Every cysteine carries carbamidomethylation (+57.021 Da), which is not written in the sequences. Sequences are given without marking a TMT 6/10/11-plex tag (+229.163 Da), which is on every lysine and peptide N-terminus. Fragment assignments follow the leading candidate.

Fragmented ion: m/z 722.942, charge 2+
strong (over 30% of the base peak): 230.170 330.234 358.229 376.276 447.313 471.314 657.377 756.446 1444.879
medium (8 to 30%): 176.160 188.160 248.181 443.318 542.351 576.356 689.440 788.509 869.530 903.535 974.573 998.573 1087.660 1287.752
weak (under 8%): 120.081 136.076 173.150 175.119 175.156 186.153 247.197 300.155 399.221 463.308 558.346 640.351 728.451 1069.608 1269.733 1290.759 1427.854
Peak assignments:
ion	m/z
intact tag	230.17
b4	657.38
b1	358.23
precursor	1444.88
y1	376.28
y2	447.31
b5	756.45
a1	330.23
b2	471.31
y3	576.36
y5	788.51
y4	689.44
b6	869.53
y7	974.57
b3	542.35
b7	998.57
a2	443.32
y8	1087.66
y6	903.54
internal-IADV	399.22
a5	728.45
internal-IAD	300.16
y3-H2O	558.35
b8	1069.61
b4-NH3	640.35
Likeliest peptide: QIADVIEAK 0.99
Modifications: only the fixed ones; Formula: C59[13C]8H115N13[15N]2O19; Theoretical neutral mass: 1443.8703 Da; Explained intensity: 85%; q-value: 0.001

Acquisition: Sample details: organism: Eulimnogammarus cyaneus; material: whole body; mixed conditions: heat shock (24.6 °C, 24 h), control 6 °C before and after exposition, pooled reference. Proteins were digested with trypsin. Instrument used: Q Exactive. Note that fragments of known charge are reported as if singly charged.